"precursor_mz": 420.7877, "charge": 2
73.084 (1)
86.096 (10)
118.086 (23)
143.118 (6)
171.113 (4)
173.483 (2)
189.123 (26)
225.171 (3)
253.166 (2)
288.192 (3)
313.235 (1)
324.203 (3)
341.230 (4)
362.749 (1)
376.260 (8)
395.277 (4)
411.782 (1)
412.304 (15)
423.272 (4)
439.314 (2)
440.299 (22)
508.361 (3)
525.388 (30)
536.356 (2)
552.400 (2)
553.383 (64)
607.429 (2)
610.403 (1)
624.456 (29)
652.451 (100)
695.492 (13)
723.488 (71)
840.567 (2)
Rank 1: RLAVIVAV (50%); alternatively RLAVLVAV (50%)
The I/L forms fit the peaks equally well.
Measured neutral mass: 839.561 Da
Matched peaks under the best match: {"y1": 118.086, "y2": 189.123, "y3": 288.192, "b3": 341.230, "b4": 440.299, "b5": 553.383, "b6": 652.451, "b7": 723.488, "y2-H2O": 171.113, "b2-NH3": 253.166, "b3-NH3": 324.203, "b4-NH3": 423.272, "b5-NH3": 536.356, "a3": 313.235, "a4": 412.304, "a5": 525.388, "a6": 624.456, "a7": 695.492, "precursor-H2O++": 411.782, "precursor": 840.567, "Imm-L/I": 86.096}

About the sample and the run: Sample species: Homo sapiens. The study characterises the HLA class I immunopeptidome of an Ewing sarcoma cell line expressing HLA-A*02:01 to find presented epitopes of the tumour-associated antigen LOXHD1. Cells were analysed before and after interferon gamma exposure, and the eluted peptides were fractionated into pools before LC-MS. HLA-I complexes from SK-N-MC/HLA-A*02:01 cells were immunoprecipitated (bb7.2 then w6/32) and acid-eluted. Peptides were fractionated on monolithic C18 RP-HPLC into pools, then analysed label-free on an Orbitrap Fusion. Sample conditions: run type: fraction series; strain: SK-N-MC expressing HLA-A*02:01; material: cells; health: Ewing sarcoma; treatment: untreated; extract: HLA class I peptides (bb7.2 immunoprecipitation); fraction: 5. Prep note: protease digestion skipped. Instrument of acquisition: Orbitrap Fusion.